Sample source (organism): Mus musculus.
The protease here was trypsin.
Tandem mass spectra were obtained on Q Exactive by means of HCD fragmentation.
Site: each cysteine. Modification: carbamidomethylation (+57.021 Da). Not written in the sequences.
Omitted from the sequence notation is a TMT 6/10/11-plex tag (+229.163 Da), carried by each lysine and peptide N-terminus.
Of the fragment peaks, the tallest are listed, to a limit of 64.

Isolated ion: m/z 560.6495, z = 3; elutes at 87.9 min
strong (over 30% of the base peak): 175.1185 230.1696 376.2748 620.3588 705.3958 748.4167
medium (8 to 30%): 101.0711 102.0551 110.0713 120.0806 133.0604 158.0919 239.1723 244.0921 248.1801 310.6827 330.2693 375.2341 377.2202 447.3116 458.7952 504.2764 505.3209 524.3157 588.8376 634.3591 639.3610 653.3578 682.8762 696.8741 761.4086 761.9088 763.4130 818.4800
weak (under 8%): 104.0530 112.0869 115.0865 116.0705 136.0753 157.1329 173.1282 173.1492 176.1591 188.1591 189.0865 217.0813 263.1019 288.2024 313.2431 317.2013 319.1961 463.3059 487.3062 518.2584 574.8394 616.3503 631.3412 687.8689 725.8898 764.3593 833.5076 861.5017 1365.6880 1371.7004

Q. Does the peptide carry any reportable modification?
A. No.

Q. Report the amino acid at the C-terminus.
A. It is arginine (R).

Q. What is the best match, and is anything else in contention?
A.
* SLKEMEESIR 0.99

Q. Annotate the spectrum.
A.
102.06: imm E
104.05: imm M
112.09: imm R-NH3
158.09: y1-NH3
175.12: y1
230.17: whole tag
288.20: y2
317.20: b1
375.23: y3
458.80: b4++
504.28: y4
524.32: b5++
588.84: b6++
653.36: b7++
687.87: b8-H2O++
696.87: b8++
764.36: y6

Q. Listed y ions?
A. y1, y2, y3, y4 and y6.